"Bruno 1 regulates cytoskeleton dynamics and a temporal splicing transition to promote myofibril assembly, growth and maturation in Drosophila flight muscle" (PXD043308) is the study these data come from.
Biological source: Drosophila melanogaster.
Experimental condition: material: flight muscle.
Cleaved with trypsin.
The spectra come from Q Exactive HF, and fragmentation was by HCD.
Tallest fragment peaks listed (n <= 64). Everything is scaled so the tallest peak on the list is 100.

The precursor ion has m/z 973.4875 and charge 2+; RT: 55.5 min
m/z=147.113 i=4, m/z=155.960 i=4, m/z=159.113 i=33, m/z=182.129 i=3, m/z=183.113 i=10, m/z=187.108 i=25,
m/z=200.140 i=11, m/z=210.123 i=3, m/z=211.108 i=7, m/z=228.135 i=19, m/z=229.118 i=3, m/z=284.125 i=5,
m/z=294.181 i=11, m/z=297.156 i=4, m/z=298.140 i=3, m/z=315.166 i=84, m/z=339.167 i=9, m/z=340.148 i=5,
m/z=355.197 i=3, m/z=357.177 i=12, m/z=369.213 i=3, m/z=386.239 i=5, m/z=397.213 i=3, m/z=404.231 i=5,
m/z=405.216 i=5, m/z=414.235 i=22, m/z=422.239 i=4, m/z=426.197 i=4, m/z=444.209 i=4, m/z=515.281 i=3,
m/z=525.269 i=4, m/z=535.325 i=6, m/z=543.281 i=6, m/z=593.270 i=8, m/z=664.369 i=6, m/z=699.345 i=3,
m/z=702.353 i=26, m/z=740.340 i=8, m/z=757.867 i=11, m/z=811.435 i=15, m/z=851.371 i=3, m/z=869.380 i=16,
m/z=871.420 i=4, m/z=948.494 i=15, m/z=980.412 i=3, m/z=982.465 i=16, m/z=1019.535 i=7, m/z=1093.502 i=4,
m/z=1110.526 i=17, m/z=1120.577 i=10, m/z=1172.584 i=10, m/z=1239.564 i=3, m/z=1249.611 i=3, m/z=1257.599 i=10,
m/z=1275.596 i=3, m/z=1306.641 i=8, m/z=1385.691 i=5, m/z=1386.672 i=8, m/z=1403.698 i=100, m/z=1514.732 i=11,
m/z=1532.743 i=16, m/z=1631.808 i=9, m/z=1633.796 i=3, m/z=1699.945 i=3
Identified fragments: 147.113: y1 | 294.181: y2 | 422.239: y3 | 535.325: y4 | 664.369: y5 | 811.435: y6 | 948.494: y7 | 1019.535: y8 | 1120.577: y9 | 1249.611: y10 | 1306.641: y11 | 1403.698: y12 | 702.353: y12^2+ | 1532.743: y13 | 1631.808: y14 | 187.108: b2 | 315.166: b3 | 414.235: b4 | 543.281: b5 | 404.231: y3-H2O | 405.216: y3-NH3 | 1385.691: y12-H2O | 1386.672: y12-NH3 | 1514.732: y13-H2O | 757.867: y13-H2O^2+ | 297.156: b3-H2O | 298.140: b3-NH3 | 397.213: b4-NH3 | 525.269: b5-H2O | 159.113: a2 | 386.239: a4 | 515.281: a5 | 200.140: int VQ-CO | 211.108: int VE-H2O | 228.135: int VQ | 229.118: int VE | 284.125: int EPG | 339.167: int QVE-H2O | 357.177: int QVE | 593.270: int PGETAH
Proposed peptide: SVQVEPGETAHFEIQFK (near certain)
Mods: none | Molecular formula: C88H132N22O28 | Intensity explained: 79% | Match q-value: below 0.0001 | Species: Drosophila melanogaster